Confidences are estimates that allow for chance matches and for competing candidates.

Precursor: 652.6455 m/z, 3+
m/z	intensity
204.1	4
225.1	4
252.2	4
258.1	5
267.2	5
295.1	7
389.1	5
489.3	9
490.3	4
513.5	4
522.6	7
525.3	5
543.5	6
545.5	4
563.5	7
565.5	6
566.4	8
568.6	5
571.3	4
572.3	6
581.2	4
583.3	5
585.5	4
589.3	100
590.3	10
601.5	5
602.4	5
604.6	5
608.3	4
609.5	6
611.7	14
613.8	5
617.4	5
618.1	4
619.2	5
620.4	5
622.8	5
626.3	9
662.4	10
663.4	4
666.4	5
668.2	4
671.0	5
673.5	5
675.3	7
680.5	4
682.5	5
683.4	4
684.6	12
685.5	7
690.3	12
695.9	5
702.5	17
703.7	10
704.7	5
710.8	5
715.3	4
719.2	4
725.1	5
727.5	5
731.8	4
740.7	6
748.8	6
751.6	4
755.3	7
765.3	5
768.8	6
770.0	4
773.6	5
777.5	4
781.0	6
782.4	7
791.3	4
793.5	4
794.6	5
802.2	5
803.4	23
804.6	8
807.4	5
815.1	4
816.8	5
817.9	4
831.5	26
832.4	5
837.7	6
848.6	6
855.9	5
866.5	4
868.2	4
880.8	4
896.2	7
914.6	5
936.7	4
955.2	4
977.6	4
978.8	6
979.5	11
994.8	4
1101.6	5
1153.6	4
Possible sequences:
1. FFTFHADIC[Propionamide]TLPDTEK | 0.90
PTMs: propionamide on C9
Share of listed intensity explained: 36%
Bond coverage: 7 of 15
Measured neutral mass: 1954.915 Da
Fragment annotation: y5 (589.3), y6 (702.5), y7 (803.4), y8 (977.6), y8 2+ (489.3), y14 2+ (831.5), b5 (680.5), b7 (866.5), b8 (979.5), b9 (1153.6), b11 2+ (684.6), b5-H2O (662.4), a2 (267.2), y5 M+1 (590.3), b5-H2O M+1 (663.4), y7 M+1 (804.6)

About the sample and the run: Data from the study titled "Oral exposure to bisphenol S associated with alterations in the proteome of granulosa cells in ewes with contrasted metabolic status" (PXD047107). Taxon: Ovis aries. Sample details: strain: Ile-de-France; material: granulosa cells from preovulatory follicles; fraction: gel band 1. Peptides were generated by digestion with trypsin. Mass spectrometer: LTQ Orbitrap Velos. Fragment tolerance: 0.5 m/z.